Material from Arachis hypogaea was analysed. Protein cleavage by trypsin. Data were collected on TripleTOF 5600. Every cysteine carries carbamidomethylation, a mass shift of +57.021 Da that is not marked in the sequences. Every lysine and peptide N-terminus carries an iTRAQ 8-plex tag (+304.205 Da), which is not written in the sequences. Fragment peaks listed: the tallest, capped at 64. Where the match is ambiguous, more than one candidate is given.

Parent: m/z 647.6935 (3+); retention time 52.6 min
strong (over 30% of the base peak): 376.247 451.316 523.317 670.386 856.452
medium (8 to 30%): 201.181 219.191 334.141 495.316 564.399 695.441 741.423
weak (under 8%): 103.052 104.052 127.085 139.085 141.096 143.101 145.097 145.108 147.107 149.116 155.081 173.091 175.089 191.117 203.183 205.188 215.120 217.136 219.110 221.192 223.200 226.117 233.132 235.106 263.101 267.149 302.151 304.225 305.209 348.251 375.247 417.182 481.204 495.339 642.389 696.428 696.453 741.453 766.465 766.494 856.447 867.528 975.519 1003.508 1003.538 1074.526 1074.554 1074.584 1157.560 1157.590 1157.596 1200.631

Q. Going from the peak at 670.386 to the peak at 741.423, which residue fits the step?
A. Subtraction gives 71.037, which matches the residue mass of alanine (A) (71.037).

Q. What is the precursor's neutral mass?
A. With 1.00728 as the proton mass, (m/z − 1.00728) × 3 = 1940.059 Da.

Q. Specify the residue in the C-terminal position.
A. Lysine (K)

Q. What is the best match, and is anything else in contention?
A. AFFADFATAMIK [secure]

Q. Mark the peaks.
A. 104.052 = immonium M; 145.097 = internal-AT-CO; 155.081 = internal-AT-H2O; 173.091 = internal-AT; 191.117 = internal-FA-CO; 219.110 = internal-FA; 235.106 = internal-DF-CO; 263.101 = internal-DF; 305.209 = whole tag; 334.141 = internal-FAD; 348.251 = a1; 376.247 = b1; 451.316 = y1; 481.204 = internal-FFAD; 495.316 = a2; 523.317 = b2; 564.399 = y2; 642.389 = a3; 670.386 = b3; 695.441 = y3; 741.423 = b4; 856.452 = b5; 867.528 = y5; 975.519 = a6; 1003.508 = b6; 1074.554 = b7; 1157.596 = b8-H2O

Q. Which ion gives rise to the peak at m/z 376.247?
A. At m/z 376.247: b1, corresponding to the first residue (A), charge 1+.

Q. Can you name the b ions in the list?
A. b1, b2, b3, b4, b5, b6 and b7.

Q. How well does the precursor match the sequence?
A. The calculated value is m/z 647.6970, and the resulting error is -5.4 ppm.